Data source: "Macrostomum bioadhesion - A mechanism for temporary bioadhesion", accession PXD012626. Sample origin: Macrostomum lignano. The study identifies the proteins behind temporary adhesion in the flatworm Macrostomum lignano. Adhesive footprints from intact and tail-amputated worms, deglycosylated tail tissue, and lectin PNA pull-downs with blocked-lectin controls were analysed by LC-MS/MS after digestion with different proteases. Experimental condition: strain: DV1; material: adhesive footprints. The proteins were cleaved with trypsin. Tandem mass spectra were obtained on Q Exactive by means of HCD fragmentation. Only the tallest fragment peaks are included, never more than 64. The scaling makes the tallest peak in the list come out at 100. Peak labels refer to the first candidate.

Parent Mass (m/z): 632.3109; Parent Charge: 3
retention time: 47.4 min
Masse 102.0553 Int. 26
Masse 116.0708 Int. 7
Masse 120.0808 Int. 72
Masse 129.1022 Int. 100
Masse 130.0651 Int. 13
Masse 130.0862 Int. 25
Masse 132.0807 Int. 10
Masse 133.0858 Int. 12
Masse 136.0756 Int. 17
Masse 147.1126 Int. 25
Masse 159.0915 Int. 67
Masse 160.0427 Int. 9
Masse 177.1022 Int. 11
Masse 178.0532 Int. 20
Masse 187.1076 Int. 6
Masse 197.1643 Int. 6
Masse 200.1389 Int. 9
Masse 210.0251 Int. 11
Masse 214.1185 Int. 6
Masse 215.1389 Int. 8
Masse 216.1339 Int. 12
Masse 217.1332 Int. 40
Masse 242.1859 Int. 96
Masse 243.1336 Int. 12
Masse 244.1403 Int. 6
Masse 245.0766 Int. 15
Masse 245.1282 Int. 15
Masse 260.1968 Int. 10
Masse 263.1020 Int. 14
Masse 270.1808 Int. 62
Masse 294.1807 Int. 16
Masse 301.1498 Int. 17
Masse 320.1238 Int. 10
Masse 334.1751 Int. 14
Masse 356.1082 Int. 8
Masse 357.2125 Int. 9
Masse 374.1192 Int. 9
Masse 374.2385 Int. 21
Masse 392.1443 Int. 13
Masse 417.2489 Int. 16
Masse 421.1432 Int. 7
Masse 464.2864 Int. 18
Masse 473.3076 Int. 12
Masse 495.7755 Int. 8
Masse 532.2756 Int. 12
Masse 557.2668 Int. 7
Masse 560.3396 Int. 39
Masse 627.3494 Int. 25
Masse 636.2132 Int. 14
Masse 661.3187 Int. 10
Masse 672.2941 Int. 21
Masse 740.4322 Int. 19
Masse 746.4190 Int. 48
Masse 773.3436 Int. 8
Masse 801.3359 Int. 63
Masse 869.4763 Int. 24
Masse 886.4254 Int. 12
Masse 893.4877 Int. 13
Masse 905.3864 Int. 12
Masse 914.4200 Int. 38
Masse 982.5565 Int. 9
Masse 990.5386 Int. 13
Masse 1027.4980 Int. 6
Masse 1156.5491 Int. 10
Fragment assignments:
y1 +K: 147.11
y2 +I: 260.20
y3 +N: 374.24
y4 +V: 473.31
y5 +S: 560.34
y6 +W: 746.42
y7 +F: 893.49
y8 +P: 990.54
y8++: 495.78
b2 +[+57.0215]-VL: 270.18
b3 +F: 417.25
b4 +D: 532.28
b5 +E: 661.32
b7 +ED: 905.39
y1-NH3: 130.09
y3-NH3: 357.21
a1: 129.10
a2: 242.19
int. SV: 187.11
int. VN: 214.12
int. PF-CO: 217.13
int. DE: 245.08
int. PF: 245.13
int. FD: 263.10
int. SVN: 301.15
int. DEE-H2O: 356.11
int. DEE: 374.12
int. FDE: 392.14
immonium E: 102.06
immonium F: 120.08
immonium W: 159.09
Sequences that fit:
1) [+57.0215]-VLFDEEDPFWSVNIK	0.70